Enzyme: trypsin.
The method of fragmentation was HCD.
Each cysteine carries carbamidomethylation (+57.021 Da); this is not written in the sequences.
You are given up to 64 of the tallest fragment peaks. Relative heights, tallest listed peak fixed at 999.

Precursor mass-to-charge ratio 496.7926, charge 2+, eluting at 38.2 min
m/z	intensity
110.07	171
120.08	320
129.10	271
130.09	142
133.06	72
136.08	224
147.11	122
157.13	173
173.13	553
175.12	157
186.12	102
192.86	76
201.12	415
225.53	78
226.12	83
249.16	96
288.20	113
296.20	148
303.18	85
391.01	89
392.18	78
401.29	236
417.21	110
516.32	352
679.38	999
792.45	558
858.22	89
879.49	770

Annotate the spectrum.
175.12 → y1 +R
288.20 → y2 +I
401.29 → y3 +I
516.32 → y4 +D
679.38 → y5 +Y
792.45 → y6 +I
879.49 → y7 +S
201.12 → b2 +LS
296.20 → b3-H2O
173.13 → a2
392.18 → int. IYD
136.08 → immonium Y

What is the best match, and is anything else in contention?
LSIYDIIR [0.99]